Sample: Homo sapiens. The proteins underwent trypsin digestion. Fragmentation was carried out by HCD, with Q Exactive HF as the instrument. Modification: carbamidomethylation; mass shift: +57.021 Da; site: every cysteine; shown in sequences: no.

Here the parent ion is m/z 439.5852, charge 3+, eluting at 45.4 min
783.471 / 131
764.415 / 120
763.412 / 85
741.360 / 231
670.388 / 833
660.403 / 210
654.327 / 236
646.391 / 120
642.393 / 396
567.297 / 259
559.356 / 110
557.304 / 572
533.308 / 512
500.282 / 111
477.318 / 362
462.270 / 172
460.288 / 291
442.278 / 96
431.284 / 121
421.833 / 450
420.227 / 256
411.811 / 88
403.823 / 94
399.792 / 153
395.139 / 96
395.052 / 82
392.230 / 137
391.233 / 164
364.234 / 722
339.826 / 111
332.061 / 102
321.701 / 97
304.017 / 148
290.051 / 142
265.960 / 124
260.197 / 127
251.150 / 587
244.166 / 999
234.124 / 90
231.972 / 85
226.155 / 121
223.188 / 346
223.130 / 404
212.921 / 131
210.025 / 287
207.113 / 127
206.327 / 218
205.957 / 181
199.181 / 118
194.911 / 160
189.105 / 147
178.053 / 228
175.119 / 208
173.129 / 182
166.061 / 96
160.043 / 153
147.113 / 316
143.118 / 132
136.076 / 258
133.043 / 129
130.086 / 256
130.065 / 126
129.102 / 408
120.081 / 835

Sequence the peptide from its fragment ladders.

Precursor m/z = 439.5852, charge = 3+, neutral mass = 1315.734 Da.

Stepping through the y ions from the C-terminus, beginning from water plus a proton (19.018):
y1 147.113: +128.095 = K
y2 260.197: +113.084 = L/I
y3 420.227: +160.030 = C(+57.02)
y4 567.297: +147.070 = F
y5 654.327: +87.030 = S
y6 741.360: +87.033 = S
Between the last y ion and the whole peptide (MH+): 575.38 = a stretch that the mass alone does not identify

b fragments, read from the N-terminus, starting with one proton (1.007):
b2 251.150: +250.143 = possibly H + L/I (order not shown)
b3 364.234: +113.084 = L/I
b4 477.318: +113.084 = L/I

From b 477.318, y 741.360 and the neutral mass: 99.07 = V

Partial sequence: [250.143 Da]LLVSSFCLK. L is written for L/I.

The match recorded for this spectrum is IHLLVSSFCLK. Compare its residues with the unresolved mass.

IH accounts for the 250.143 gap (calc. 250.143).
The whole peptide comes to 1315.732 Da, against 1315.734 measured.

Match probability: 0.99
What each peak is:
y1 147.11
y2 260.20
y3 420.23
y4 567.30
y5 654.33
y6 741.36
b2 251.15
b3 364.23
b4 477.32
y1-H2O 129.10
y1-NH3 130.09
int. SFC 395.14
imm(F) 120.08
imm(C(cam)) 133.04